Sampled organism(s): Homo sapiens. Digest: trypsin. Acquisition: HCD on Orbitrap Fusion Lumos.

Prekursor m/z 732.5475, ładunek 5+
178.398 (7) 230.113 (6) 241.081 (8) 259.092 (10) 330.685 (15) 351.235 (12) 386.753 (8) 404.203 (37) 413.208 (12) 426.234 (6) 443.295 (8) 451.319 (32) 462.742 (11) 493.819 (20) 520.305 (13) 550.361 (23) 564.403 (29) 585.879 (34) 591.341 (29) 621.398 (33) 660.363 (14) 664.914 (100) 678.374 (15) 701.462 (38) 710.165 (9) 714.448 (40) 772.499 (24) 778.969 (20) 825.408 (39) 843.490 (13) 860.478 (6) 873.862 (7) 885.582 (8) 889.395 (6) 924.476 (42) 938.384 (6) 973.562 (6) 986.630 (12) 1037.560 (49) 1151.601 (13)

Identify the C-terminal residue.
The residue is lysine (K).

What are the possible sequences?
[+304.2071]-SQASM[+15.9949]VINS[+79.9663]DT[+79.9663]DDEEEVSAALTLAHLK[+304.2071] 99%

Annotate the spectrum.
ion	m/z
y10(2+)	664.914
b7	1037.560
b6	924.476
y11(2+)	714.448
b5	825.408
y3	701.462
y8(2+)	585.879
y9(2+)	621.398
y1	451.319
y2	564.403
b3	591.341
y4	772.499
y7(2+)	550.361
y6(2+)	493.819
y12(2+)	778.969
b4	678.374
b4-18	660.363
b2	520.305
b8	1151.601
y13(2+)	843.490
y3(2+)	351.235
y6	986.630
internal-EE	259.092
y5	885.582
y5(2+)	443.295
internal-EE-18	241.081
y4(2+)	386.753
internal-SAA	230.113
b6-64	860.478
b7-64	973.562

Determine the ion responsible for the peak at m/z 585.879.
The peak at m/z 585.879 comes from y8(2+), that is, the last 8 residues (ALTLAHLK), charge 2+.